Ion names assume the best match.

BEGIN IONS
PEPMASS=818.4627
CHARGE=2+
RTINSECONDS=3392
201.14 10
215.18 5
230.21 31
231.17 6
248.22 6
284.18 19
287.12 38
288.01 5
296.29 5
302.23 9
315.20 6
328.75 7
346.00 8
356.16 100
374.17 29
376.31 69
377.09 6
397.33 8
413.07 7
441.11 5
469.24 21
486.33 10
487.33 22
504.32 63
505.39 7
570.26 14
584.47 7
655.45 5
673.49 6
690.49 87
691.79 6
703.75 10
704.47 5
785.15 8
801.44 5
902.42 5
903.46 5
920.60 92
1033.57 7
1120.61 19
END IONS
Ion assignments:
- 215.18: a2
- 346.00: a3
- 356.16: b3-H2O
- 374.17: b3
- 376.31: y1
- 413.07: b4-H2O
- 486.33: y3-H2O
- 487.33: y3-NH3
- 504.32: y3
- 505.39: y3 isotope
- 704.47: y5
Putative IDs:
* [Acetyl]-AEMGSK[TMT6plex]GVTAGK[TMT6plex] [good]
Mods: acetylation on the N-terminus, a TMT 6/10/11-plex tag on K6 and a TMT 6/10/11-plex tag on K12
Calculated monoisotopic mass: 1634.9067 Da
Bond coverage: 4 of 11
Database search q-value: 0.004
From protein: Myc box-dependent-interacting protein 1 (Bin1, O08539)
Residues: 2-13
Precursor neutral mass: 1634.911 Da
Residues the ladder does not order: A1-M3, G4-G7, V8-T9, A10-G11

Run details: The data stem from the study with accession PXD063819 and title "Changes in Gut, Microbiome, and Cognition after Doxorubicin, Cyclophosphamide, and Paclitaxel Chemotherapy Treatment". The origin of the sample is Mus musculus. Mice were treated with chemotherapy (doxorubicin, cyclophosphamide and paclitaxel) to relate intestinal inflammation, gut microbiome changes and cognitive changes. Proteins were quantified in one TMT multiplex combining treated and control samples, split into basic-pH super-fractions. The proteins had been digested by trypsin. Instrument for these spectra: Orbitrap Eclipse. Fragment m/z values are accurate only to about 0.5.